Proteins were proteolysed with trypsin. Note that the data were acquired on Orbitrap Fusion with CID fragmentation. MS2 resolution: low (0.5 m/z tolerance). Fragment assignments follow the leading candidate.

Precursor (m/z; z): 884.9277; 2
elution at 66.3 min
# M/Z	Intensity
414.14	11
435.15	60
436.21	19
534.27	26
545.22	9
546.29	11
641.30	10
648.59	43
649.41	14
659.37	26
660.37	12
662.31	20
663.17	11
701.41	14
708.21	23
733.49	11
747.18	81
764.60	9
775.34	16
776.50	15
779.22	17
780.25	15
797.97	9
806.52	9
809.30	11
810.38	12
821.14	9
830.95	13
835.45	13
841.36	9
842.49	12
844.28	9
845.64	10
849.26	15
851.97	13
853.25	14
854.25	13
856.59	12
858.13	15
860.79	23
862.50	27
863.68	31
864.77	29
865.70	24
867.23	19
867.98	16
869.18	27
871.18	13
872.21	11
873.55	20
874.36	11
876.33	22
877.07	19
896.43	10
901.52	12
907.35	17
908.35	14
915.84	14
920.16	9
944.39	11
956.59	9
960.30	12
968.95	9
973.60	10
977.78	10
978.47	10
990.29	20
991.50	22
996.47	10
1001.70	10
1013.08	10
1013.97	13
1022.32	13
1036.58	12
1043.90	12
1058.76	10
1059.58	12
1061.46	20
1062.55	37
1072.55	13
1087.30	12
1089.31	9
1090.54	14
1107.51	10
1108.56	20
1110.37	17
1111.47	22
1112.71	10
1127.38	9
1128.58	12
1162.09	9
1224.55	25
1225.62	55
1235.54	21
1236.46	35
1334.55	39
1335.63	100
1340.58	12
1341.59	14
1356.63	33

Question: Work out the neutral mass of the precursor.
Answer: Taking the proton mass 1.00728 off the m/z and then multiplying by 2 gives 1767.841 Da.

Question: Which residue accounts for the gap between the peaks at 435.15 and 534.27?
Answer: The gap is 99.12, which matches valine (V), residue mass 99.07.

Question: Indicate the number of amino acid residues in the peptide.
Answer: The peptide is 14 residues long.

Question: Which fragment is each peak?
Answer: 435.15 (y3 +PYR); 534.27 (y4 +V); 662.31 (y5 +Q); 775.34 (y6 +L); 862.50 (y7 +S); 1061.46 (y9 +AQ); 1224.55 (y10 +Y); 747.18 (y12++ +HM); 414.14 (b3 +FEH); 545.22 (b4 +M); 708.21 (b5 +Y); 779.22 (b6 +A); 907.35 (b7 +Q); 1107.51 (b9 +SL); 1235.54 (b10 +Q); 1334.55 (b11 +V); 436.21 (y3 M+1); 663.17 (y5 M+1)

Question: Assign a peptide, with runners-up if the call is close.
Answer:
#1 FEHMYAQSLQVPYR, 99%

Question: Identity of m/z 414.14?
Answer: mz=414.14; ion=b3; description=the first 3 residues (FEH), charge 1+

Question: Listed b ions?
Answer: b3, b4, b5, b6, b7, b9, b10 and b11.

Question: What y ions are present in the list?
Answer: y3, y4, y5, y6, y7, y9, y10 and y12.

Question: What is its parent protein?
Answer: ATP-dependent translocase ABCB1 (ABCB1, P08183), residues 916 to 929.